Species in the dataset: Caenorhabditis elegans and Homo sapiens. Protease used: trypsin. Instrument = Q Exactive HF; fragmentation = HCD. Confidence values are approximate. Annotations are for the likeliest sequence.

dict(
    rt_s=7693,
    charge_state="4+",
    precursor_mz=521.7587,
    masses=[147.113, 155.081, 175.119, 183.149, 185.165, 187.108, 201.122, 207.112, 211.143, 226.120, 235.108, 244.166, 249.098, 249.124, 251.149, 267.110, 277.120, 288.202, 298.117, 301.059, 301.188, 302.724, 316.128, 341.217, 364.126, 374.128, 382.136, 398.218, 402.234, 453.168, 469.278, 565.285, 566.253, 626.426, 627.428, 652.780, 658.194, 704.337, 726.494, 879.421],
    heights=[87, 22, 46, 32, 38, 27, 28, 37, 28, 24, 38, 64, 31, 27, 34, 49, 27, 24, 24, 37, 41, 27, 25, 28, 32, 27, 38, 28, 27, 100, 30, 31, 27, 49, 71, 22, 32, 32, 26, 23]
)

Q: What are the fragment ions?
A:
147.113	y1
155.081	internal GP
201.122	internal IS
244.166	y2
249.098	b2-H2O
249.124	internal FT
251.149	internal IH
267.110	b2
277.120	internal EF
301.188	y3
364.126	b3-H2O
382.136	b3
398.218	internal FIH
402.234	y4
453.168	b4
565.285	y10++
566.253	b5
704.337	b12++
879.421	y8

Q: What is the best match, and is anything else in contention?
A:
1. HEDAIEFIHISDQFTGPK | confident

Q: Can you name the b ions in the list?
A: b2, b3, b4, b5 and b12.